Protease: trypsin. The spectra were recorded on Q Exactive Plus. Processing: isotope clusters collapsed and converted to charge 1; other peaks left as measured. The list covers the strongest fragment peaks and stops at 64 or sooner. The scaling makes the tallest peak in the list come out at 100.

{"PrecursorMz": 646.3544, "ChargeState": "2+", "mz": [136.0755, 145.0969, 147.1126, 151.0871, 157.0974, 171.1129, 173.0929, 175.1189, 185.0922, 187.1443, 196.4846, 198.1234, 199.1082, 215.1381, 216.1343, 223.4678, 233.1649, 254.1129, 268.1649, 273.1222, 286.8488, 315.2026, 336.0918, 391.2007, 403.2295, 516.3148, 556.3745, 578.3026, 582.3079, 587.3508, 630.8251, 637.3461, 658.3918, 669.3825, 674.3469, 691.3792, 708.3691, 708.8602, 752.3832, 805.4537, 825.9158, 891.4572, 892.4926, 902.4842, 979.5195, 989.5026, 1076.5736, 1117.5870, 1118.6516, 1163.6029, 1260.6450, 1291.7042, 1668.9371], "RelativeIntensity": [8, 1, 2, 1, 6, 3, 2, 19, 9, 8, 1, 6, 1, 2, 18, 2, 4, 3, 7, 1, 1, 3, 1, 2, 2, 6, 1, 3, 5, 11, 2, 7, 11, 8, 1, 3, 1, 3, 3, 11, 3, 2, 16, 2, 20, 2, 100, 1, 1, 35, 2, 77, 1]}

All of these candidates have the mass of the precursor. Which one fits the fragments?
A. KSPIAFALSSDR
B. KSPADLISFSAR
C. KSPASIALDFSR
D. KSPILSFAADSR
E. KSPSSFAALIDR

Option E: KSPSSFAALIDR.

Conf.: secure
Fragment matches:
m/z 175.1189: y1
m/z 403.2295: y3
m/z 516.3148: y4
m/z 587.3508: y5
m/z 658.3918: y6
m/z 805.4537: y7
m/z 892.4926: y8
m/z 979.5195: y9
m/z 1076.5736: y10
m/z 1163.6029: y11
m/z 582.3079: y11++
m/z 216.1343: b2
m/z 1117.5870: b11
m/z 273.1222: y2-NH3
m/z 198.1234: b2-H2O
m/z 199.1082: b2-NH3
m/z 637.3461: p-H2O++
m/z 1291.7042: p
m/z 157.0974: internal SP-CO
m/z 185.0922: internal SP